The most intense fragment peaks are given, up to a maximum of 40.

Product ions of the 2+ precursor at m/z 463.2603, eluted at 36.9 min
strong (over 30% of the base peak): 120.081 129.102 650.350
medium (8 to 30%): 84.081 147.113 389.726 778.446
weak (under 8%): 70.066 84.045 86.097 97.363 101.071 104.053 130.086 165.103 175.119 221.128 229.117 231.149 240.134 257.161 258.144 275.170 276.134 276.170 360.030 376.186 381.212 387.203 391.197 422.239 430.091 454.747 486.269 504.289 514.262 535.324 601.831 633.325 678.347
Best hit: FKDLFQK (confidence 0.99)
Chemical formula: C45H68N10O11 | Protein match: Isocitrate dehydrogenase [NADP] (Pden_2961, A1B6A1) | Order not shown by the fragments: none
Peak annotations: y1-H2O = 129.102 | F immonium = 120.081 | y5 = 650.350 | K-NH3 immonium = 84.081 | y1 = 147.113 | y6^2+ = 389.726 | y6 = 778.446 | y3 = 422.239 | y2-NH3 = 258.144 | y4 = 535.324 | internal FQ = 276.134 | b2 = 276.170 | y2 = 275.170 | y6-NH3^2+ = 381.212 | y1-NH3 = 130.086 | L/I immonium = 86.097 | internal DL = 229.117 | Q immonium = 101.071 | y2-H2O = 257.161 | b3 = 391.197 | y5-NH3 = 633.325 | internal DLF = 376.186 | Q-NH3 immonium = 84.045 | b4-H2O = 486.269 | precursor-NH3^2+ = 454.747

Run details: This one is from Paracoccus denitrificans SD1. Recorded for this sample: material: cells. Digestion enzyme: trypsin. Acquisition: HCD on Orbitrap Exploris 480.